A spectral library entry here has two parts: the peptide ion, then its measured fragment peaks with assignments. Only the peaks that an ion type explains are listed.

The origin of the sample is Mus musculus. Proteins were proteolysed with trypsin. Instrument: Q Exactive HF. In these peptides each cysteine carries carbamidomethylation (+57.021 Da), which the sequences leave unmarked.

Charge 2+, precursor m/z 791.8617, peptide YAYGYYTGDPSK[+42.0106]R
126.092	108	imm K(ac)-NH3
136.075	791	imm Y
207.113	270	a2
235.108	121	b2
384.153	207	internal-YGY
512.276	101	y4-NH3
529.309	999	y4
701.362	114	y6
802.407	205	y7
965.465	342	y8
1185.566	119	y10
P(correct): 99%